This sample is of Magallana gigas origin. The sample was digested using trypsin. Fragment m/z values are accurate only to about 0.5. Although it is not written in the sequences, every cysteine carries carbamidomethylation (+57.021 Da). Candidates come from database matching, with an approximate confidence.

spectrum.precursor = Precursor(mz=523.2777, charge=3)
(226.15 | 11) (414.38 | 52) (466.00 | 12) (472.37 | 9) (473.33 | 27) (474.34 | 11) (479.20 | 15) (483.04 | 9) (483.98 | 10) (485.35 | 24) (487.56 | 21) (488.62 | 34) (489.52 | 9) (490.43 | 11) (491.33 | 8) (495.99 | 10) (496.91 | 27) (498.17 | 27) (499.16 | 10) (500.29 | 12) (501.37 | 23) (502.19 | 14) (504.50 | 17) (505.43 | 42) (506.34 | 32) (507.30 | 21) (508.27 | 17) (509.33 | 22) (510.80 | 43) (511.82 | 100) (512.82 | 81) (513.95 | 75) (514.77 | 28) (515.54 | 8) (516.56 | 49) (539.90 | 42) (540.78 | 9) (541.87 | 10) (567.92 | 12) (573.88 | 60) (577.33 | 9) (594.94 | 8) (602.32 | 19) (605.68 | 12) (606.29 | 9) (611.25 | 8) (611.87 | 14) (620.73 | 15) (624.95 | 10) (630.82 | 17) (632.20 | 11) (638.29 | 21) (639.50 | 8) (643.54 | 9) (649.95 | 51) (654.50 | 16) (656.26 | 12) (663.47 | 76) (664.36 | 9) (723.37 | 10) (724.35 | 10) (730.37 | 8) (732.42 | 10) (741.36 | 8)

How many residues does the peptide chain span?
Number of residues: 14.

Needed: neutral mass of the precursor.
1566.811 Da, found by subtracting 1.00728 from the m/z and multiplying the difference by 3.

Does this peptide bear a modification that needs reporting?
No.

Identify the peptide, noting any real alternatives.
1. NKDKAPSPQEGIQR - 0.99

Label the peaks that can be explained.
414.38: y7++
473.33: y4+
474.34: y4+ iso1
483.98: b9++
541.87: y10++
602.32: y5+
654.50: b6+ or y12-H2O++
663.47: y12++
730.37: y6+
741.36: b7+